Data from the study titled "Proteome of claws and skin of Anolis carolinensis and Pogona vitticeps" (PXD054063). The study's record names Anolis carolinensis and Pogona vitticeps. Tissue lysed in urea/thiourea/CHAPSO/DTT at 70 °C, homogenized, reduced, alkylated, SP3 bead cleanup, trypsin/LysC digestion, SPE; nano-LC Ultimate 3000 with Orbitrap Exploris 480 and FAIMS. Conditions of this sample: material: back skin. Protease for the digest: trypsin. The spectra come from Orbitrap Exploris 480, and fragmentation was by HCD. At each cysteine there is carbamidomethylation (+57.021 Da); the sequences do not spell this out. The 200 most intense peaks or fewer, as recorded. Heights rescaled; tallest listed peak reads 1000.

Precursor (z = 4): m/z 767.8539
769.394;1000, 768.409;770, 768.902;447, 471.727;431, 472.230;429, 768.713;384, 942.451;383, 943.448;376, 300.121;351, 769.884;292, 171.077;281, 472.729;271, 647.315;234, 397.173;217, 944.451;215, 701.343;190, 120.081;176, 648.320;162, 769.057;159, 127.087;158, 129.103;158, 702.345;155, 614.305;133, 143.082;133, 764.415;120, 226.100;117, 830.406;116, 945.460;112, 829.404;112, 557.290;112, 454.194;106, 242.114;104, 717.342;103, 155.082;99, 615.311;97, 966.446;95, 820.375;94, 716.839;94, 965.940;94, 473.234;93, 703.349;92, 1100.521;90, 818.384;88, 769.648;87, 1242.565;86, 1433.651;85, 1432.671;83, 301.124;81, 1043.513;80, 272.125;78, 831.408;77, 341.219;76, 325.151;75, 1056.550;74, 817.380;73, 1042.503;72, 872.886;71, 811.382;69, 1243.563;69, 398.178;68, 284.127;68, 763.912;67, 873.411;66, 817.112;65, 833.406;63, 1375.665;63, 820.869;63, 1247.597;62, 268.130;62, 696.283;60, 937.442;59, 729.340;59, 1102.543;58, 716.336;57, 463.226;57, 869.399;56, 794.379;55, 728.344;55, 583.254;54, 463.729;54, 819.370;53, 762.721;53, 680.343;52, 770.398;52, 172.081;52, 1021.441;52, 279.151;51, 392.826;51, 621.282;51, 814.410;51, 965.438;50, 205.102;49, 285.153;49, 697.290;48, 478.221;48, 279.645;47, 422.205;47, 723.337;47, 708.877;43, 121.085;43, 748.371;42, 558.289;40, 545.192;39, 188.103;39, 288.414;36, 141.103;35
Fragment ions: 120.081 F immonium, 121.085 F immonium iso1, 143.082 a2, 171.077 b2, 172.081 b2 iso1, 242.114 internal GAP(+15.99), 268.130 b3, 279.151 y5++, 300.121 internal P(+15.99)GE, 301.124 internal P(+15.99)GE iso1, 325.151 b4, 397.173 internal PP(+15.99)GE, 398.178 internal PP(+15.99)GE iso1, 422.205 b5, 471.727 y10++, 472.230 y10++ iso1, 472.729 y10++ iso2, 473.234 y10++ iso3, 557.290 y5, 558.289 y5 iso1, 614.305 y6, 615.311 y6 iso1, 621.282 y13++, 647.315 b8, 648.320 b8 iso1, 701.343 y7, 702.345 y7 iso1, 703.349 y7 iso2, 811.382 y9-H2O, 817.380 b10, 819.370 y17++, 829.404 y9, 830.406 y9 iso1, 831.408 y9 iso2, 942.451 y10, 943.448 y10 iso1, 944.451 y10 iso2, 945.460 y10 iso3, 1042.503 b12, 1043.513 b12 iso1
Likeliest peptide: GP(+15.99)PGPPGAP(+15.99)GPQGFQGPP(+15.99)GEP(+15.99)GEP(+15.99)GASGPMGPR
Confidence in the match: 0.20
Close rivals: GPP(+15.99)GPPGAP(+15.99)GPQGFQGP(+15.99)PGEP(+15.99)GEP(+15.99)GASGPMGPR (prob. 0.15)
Precursor neutral mass: 3067.386 Da